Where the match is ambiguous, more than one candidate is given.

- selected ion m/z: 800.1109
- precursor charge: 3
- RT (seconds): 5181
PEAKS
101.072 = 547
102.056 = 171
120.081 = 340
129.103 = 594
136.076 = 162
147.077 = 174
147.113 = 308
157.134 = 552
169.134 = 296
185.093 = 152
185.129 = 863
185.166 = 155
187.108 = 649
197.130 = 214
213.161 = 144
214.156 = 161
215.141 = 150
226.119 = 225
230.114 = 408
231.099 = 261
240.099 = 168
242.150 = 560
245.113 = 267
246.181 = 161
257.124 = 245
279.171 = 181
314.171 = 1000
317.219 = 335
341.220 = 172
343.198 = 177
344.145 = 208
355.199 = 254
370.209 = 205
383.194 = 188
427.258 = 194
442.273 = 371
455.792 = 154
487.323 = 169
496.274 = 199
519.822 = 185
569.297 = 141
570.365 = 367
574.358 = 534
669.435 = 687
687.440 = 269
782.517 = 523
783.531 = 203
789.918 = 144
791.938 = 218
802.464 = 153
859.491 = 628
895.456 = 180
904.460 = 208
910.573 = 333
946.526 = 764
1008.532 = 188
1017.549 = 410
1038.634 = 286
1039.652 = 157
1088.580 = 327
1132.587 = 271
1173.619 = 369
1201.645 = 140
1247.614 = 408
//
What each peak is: {"147.11": "y1 +K", "246.18": "y2 +V", "317.22": "y3 +A", "487.32": "y5 +GL", "574.36": "y6 +S", "687.44": "y7 +I", "802.46": "y8 +D", "859.49": "y9 +G", "946.53": "y10 +S", "1017.55": "y11 +A", "1132.59": "y12 +D", "1247.61": "y13 +D", "570.37": "b5", "669.44": "b6 +V", "782.52": "b7 +L", "910.57": "b8 +Q", "455.79": "b8²⁺", "1038.63": "b9 +Q", "519.82": "b9²⁺", "129.10": "y1-H2O", "279.17": "y6-NH3²⁺", "789.92": "b15-H2O²⁺", "242.15": "int(GLA)", "341.22": "int(QIV)", "343.20": "int(TQI)", "344.15": "int(LDD)", "370.21": "int(LQQ)", "101.07": "immonium Q"}
Peptide call: KVTQIVLQQLDDASGDISGLAVK - confident, 99%
Modified residues: none | Monoisotopic mass: 2397.3115 Da | Error: -0.3 ppm | Intensity explained: 49% | Backbone bonds with an ion: 17 of 22 | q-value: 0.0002 | Neutral mass: 2397.311 Da | Residues the ladder does not order: K1-I5, G19-L20

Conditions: Sample species: Marchantia polymorpha. Digestion of the proteins employed trypsin. Which instrument and fragmentation? Q Exactive and HCD.